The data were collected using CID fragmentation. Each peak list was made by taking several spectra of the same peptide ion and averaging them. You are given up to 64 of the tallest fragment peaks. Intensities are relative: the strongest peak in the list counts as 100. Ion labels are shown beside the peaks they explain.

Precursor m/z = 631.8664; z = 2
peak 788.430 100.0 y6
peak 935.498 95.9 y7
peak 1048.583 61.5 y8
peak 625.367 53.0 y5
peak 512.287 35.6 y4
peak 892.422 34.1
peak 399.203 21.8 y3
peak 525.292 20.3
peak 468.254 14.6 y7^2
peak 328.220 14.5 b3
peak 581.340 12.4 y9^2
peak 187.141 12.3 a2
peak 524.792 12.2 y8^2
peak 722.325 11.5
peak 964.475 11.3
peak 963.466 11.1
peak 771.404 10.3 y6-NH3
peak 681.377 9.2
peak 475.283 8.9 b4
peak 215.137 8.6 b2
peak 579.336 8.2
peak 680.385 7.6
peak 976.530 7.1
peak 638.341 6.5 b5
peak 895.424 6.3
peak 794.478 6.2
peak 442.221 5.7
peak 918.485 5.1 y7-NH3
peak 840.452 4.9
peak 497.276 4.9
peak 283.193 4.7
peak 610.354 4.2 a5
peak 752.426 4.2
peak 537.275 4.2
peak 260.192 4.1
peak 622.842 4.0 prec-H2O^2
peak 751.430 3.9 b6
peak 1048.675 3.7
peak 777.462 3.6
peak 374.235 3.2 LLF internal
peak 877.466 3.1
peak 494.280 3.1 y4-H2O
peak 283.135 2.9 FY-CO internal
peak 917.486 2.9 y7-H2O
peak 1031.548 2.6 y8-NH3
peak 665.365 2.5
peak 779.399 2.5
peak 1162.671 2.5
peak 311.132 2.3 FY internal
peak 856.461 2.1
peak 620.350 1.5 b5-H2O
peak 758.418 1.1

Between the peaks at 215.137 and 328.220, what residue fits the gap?
Gap of 113.083 observed, consistent with residue mass 113.084 for leucine or isoleucine (L/I).

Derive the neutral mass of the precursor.
The expression (m/z − 1.00728) × 2 evaluates to 1261.718 Da.

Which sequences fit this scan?
TLLFYLLSHR (confidence 0.99)

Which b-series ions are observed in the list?
b2, b3, b4, b5 and b6.

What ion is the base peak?
At m/z 788.430 the ion is y6, which denotes the last 6 residues (YLLSHR), charge 1+.